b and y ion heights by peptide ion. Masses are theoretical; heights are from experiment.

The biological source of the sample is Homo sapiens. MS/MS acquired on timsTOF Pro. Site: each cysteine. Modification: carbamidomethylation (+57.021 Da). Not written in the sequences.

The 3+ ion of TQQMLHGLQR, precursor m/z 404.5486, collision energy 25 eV
305.67	71	y5++
358.17	100	b3
416.26	91	y3
473.28	69	y4
491.77	62	y8++
610.34	65	y5
723.43	70	y6
854.47	65	y7

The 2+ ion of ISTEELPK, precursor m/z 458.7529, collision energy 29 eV
244.17	65	y2
357.25	100	y3
486.29	60	y4
560.26	93	b5
615.33	70	y5
716.38	97	y6
770.39	34	b7
803.41	66	y7

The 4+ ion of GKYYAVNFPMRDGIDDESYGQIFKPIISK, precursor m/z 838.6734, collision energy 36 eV
349.19	78	b3
473.31	17	y8++
512.25	85	b4
557.37	100	y5
565.85	49	y10++
583.29	67	b5
682.36	40	b6
685.46	42	y6
690.90	55	y12++
796.40	20	b7
812.93	59	y14++
832.53	15	y7
870.45	54	y15++
945.61	33	y8
986.45	62	b17++
1013.01	57	y18++
1029.96	57	b18++
1073.67	31	y9
1091.06	40	y19++
1111.50	39	b19++
1130.69	53	y10
1171.56	67	b10